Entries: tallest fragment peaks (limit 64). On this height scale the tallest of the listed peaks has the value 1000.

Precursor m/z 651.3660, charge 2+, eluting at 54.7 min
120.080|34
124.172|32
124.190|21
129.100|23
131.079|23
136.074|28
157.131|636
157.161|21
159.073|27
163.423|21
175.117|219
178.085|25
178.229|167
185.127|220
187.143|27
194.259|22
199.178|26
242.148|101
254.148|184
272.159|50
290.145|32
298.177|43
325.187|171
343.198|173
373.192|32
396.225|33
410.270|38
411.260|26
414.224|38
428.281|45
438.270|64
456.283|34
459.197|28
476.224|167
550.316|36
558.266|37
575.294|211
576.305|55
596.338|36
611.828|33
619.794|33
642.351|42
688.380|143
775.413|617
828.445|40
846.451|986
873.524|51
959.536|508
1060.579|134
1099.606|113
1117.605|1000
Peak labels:
y1: 175.117
y2: 290.145
y3: 476.224
y4: 575.294
y5: 688.380
y6: 775.413
y7: 846.451
y8: 959.536
y9: 1060.579
y10: 1117.605
b2: 185.127
b3: 242.148
b4: 343.198
b5: 456.283
y3-NH3: 459.197
y4-NH3: 558.266
y7-H2O: 828.445
y10-H2O: 1099.606
b4-H2O: 325.187
b5-H2O: 438.270
b7-H2O: 596.338
a2: 157.131
precursor-H2O^2: 642.351
internal IGT-H2O: 254.148
internal IGT: 272.159
Candidate: AIGTLASLVWDR
Conf.: 99%
Also possible: none
Modifications: none
Chemical formula: C59H96N16O17
Theoretical neutral mass: 1300.7139 Da
Error: +2.7 ppm
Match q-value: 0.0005
Protein: Uncharacterized protein (I4F81_004050, A0ACC3BTU6)
Location: 541-552
Precursor neutral mass: 1300.717 Da
Order taken from the database: A1-I2

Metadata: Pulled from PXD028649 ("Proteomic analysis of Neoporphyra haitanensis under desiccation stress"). Species: Pyropia haitanensis. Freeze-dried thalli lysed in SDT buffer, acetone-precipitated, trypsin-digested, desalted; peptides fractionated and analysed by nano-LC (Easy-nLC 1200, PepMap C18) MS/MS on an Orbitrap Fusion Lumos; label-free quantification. Conditions of this sample: material: thalli; treatment: desiccation to 5% relative water content. Proteolysis was carried out with trypsin. The instrument in this experiment was Orbitrap Fusion Lumos; ions were fragmented by HCD.